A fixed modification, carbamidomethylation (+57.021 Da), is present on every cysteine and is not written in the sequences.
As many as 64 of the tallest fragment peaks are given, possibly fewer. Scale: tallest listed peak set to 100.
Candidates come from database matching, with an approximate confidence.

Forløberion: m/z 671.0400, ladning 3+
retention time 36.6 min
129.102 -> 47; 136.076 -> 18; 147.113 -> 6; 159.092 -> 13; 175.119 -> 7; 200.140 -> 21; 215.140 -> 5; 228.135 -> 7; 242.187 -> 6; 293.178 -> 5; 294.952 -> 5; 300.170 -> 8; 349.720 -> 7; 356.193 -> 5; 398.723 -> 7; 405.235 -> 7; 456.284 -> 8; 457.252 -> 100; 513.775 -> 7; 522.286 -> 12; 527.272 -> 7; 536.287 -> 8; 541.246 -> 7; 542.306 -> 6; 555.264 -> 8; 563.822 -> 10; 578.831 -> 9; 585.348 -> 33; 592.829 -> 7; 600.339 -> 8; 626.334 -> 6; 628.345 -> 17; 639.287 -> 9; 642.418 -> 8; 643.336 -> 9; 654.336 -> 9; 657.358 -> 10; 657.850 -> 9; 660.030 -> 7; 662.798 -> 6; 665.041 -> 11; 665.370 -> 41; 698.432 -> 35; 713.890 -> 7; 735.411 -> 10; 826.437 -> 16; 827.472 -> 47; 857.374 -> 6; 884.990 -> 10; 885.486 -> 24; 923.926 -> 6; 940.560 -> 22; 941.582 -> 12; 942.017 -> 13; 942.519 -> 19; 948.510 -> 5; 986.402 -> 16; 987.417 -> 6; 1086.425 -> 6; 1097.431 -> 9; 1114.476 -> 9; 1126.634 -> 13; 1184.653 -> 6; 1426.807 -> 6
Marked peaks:
ion	m/z
Imm-W	159.092
y1	175.119
internal LK	242.187
y5^2	293.178
internal IW	300.170
y6^2	349.720
y7-H2O^2	405.235
y4	457.252
b9-H2O^2	527.272
b9^2	536.287
b5	542.306
y9^2	563.822
y5	585.348
b10^2	592.829
b6-NH3	626.334
y16^3	628.345
precursor-H2O^3	665.041
precursor-NH3^3	665.370
y6	698.432
b12^2	713.890
y12^2	735.411
y7	827.472
y15^2	884.990
b8	885.486
y8	940.560
y16^2	942.017
y16^2 13C	942.519
y9	1126.634
b10	1184.653
Best candidate: KNNGKTEIWLELKPQGR
Chance of being right: 0.99
Close rivals: none
Chemical formula: C89H147N27O26 | Theoretical neutral mass: 2010.1011 Da | Precursor error: -1.4 ppm | Intensity explained: 59% | Backbone bonds with an ion: 10 of 16 | Source protein: Protein kinase C theta type (PRKCQ, Q04759) | Position in protein: 98-114 | Protein's organism: Homo sapiens | Stretches of unproven order: N3-K5, T6-I8, P14-G16

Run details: Organism(s): Homo sapiens. Proteins were proteolysed with trypsin. The data were collected using HCD fragmentation.